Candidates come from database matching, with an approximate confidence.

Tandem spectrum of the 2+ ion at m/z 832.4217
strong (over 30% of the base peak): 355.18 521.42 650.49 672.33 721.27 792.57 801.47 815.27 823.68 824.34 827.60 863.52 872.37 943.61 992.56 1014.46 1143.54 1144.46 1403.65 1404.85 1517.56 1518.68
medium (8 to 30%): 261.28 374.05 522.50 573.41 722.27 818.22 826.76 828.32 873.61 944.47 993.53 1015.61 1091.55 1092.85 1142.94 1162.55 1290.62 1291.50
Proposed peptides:
- MGLEAAVEAAAEFLNK: confident, 99%
Formula: C73H118N18O24S; Monoisotopic mass: 1662.8287 Da; Error: +0.1 ppm; Share of listed intensity explained: 82%; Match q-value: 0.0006; Neutral mass: 1662.829 Da
Fragment assignments: [(261.28, "y2"), (374.05, "y3"), (521.42, "y4"), (522.50, "y4 iso1"), (573.41, "b6"), (650.49, "y5"), (672.33, "b7"), (721.27, "y6"), (722.27, "y6 iso1"), (792.57, "y7"), (801.47, "b8"), (823.68, "parent-H2O^2"), (824.34, "parent-NH3^2"), (863.52, "y8"), (872.37, "b9"), (943.61, "b10"), (944.47, "b10 iso1"), (992.56, "y9"), (993.53, "y9 iso1"), (1014.46, "b11"), (1015.61, "b11 iso1"), (1091.55, "y10"), (1143.54, "b12"), (1144.46, "b12 iso1"), (1162.55, "y11"), (1290.62, "b13"), (1291.50, "b13 iso1"), (1403.65, "b14"), (1517.56, "b15"), (1518.68, "b15 iso1")]

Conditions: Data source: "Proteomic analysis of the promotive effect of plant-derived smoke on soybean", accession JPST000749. Sample conditions: organism: Glycine max (soybean). Digested with trypsin. Mass spectrometer used: LTQ Orbitrap. MS2 resolution: low (0.5 m/z tolerance).